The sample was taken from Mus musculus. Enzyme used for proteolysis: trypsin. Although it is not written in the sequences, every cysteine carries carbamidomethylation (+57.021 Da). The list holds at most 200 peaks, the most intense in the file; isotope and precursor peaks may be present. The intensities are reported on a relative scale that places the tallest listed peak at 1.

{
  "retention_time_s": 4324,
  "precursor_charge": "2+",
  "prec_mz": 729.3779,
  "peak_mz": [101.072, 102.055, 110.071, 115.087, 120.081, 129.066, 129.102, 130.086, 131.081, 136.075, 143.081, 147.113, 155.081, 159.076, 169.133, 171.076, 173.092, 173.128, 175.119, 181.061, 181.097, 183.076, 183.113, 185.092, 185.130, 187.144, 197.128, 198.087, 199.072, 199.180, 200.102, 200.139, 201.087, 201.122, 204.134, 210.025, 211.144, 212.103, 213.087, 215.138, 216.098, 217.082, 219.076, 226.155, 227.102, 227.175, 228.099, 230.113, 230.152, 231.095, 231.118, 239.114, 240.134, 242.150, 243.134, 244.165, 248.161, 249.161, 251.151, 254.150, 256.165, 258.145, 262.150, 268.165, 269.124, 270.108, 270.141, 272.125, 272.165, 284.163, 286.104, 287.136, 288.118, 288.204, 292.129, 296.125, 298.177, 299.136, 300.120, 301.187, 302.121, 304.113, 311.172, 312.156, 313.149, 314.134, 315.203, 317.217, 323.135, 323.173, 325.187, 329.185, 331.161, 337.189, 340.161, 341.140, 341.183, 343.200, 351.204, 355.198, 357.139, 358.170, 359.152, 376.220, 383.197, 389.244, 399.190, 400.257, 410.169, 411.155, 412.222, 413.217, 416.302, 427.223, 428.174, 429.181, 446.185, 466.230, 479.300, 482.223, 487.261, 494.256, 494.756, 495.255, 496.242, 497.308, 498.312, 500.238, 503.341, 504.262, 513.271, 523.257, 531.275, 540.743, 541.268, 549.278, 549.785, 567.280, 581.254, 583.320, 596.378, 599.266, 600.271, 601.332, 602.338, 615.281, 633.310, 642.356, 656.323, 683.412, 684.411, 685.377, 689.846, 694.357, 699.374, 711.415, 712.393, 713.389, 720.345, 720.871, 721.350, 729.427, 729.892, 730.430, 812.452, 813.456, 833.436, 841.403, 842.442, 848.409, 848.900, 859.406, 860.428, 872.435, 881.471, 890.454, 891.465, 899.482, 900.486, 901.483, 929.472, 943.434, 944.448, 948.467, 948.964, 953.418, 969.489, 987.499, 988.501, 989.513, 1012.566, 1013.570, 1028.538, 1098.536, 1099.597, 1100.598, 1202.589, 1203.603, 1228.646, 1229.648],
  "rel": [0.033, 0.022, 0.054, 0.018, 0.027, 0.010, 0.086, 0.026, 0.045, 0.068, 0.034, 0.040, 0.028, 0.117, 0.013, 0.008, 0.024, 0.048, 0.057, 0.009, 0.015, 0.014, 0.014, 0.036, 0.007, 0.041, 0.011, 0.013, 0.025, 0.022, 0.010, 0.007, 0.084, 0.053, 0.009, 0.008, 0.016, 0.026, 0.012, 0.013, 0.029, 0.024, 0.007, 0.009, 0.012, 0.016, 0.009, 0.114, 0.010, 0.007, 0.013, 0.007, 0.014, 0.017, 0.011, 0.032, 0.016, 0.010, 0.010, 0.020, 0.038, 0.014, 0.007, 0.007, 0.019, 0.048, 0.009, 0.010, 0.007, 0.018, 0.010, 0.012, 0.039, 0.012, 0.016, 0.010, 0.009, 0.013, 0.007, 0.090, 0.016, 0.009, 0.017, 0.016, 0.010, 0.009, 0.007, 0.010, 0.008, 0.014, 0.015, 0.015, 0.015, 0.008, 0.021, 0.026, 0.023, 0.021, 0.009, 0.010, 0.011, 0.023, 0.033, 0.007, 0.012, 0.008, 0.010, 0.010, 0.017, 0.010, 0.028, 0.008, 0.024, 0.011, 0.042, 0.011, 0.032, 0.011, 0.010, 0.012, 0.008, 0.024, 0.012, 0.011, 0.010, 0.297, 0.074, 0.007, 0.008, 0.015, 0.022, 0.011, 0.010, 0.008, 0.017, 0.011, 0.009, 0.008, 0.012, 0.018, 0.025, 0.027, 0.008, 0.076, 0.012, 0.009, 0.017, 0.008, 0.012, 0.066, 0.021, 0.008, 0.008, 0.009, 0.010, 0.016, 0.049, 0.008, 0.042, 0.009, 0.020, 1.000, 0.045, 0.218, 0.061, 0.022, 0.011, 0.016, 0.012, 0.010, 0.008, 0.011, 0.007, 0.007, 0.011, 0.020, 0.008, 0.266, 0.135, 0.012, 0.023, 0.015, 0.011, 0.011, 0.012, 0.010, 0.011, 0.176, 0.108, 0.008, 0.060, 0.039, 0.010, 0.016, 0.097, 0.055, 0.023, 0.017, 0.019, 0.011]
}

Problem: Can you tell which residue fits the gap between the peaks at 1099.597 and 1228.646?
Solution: Gap 129.049: glutamate (E), residue mass 129.043.

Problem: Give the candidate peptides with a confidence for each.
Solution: SAAESISESVPVGPK
How sure: confident
Not ruled out: none close

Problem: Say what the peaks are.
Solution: 497.31: y5; 899.48: y9; 900.49: y9+i; 159.08: b2; 230.11: b3; 1099.60: y11; 301.19: y3; 129.10: y1-18; 201.09: internal AE; 498.31: y5+i; 683.41: y7; 812.45: y8; 1012.57: y10; 1100.60: y11+i; 201.12: internal SI; 270.11: internal AES-18; 173.13: internal SI-28; 131.08: a2; 428.17: b5-18; 147.11: y1; 1013.57: y10+i; 288.12: internal AES; 143.08: internal AA; 359.15: b4; 446.19: b5; 244.17: y2; 155.08: internal GP; 130.09: y1-17; 212.10: b3-18; 596.38: y6; 199.07: internal ES-18; 173.09: internal AE-28; 217.08: internal ES; 102.06: Imm-E; 813.46: y8+i; 684.41: y7+i; 254.15: internal PVG; 1228.65: y12; 284.16: y3-17; 115.09: internal AA-28; 943.43: b10-18; 331.16: a4; 183.08: internal AE-18; 183.11: internal SI-18; 231.12: b3+i; 169.13: internal VP-28; 901.48: y9+2i; 197.13: internal VP; 881.47: y9-18; 429.18: b5-18+i; 1229.65: y12+i; 272.13: internal AAE; 400.26: y4; 286.10: internal SES-18; 351.20: internal PVGP; 720.87: prec-17^2; 226.16: y2-18; 304.11: internal SES

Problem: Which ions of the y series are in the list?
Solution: y1, y2, y3, y4, y5, y6, y7, y8, y9, y10, y11 and y12.

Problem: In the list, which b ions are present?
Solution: b2, b3, b4 and b5.